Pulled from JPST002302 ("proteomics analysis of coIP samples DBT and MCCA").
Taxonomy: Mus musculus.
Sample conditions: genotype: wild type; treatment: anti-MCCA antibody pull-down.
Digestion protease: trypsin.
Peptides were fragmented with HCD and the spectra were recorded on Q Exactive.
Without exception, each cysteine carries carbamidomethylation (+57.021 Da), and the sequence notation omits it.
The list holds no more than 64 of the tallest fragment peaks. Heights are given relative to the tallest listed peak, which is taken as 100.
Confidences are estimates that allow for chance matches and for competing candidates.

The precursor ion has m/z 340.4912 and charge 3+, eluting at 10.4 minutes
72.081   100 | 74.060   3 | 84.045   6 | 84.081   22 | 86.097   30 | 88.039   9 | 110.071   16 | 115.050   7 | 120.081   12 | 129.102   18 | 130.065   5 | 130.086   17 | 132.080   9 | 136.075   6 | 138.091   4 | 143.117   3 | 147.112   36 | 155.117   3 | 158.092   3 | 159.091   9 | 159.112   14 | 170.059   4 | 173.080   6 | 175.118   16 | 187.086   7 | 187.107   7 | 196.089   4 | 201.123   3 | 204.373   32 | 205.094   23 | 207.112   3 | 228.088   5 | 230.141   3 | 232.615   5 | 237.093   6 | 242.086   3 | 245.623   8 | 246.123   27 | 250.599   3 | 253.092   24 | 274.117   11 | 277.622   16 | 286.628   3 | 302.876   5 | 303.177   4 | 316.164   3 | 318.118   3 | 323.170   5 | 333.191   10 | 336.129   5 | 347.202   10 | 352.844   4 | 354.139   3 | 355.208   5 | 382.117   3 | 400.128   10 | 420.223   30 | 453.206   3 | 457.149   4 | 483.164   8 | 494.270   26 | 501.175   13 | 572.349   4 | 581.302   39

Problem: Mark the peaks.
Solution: Imm-V = 72.081; y1++ = 74.060; Imm-K-NH3 = 84.081; a1+ = 88.039; Imm-H = 110.071; y1-H2O+ = 129.102; y1-NH3+ = 130.086; y1+ = 147.112; Imm-W = 159.091; b4-H2O++ = 242.086; b2+ = 253.092; y2-NH3+ = 316.164; y2+ = 333.191; b3-CH4SO+ = 336.129; b3-H2O+ = 382.117; b3+ = 400.128; y3+ = 420.223; b4-H2O+ = 483.164; b4+ = 501.175

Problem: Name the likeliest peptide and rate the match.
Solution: DHM[Oxidation]TVSWK
Reliability: 99%

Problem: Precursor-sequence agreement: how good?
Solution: Calculated m/z 340.4920 implies an error of -2.4 ppm.